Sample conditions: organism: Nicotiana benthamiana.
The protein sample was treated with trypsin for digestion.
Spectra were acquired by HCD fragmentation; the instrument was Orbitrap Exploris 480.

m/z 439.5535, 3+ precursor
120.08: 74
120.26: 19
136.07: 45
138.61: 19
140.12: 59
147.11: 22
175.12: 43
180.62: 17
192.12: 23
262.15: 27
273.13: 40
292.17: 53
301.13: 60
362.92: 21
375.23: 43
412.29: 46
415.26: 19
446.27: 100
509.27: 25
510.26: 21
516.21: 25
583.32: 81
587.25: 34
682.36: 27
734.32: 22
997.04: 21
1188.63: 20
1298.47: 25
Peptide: HYTNAFHALSR [0.99]
PTMs: none | Chemical formula: C59H85N19O16 | Monoisotopic mass: 1315.6422 Da | Error: -2.7 ppm | Matched intensity: 63% | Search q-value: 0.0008 | Neutral mass: 1315.639 Da | Residues whose order the peaks leave open: H1-Y2, T3-N4
Assigned peaks: y1+ +R = 175.12; y2+ +S = 262.15; y3+ +L = 375.23; y4+ +A = 446.27; y5+ +H = 583.32; y5++ = 292.17; b2+ +HY = 301.13; b4+ +TN = 516.21; b5+ +A = 587.25; b6+ +F = 734.32; a2+ = 273.13; imm F = 120.08; imm Y = 136.07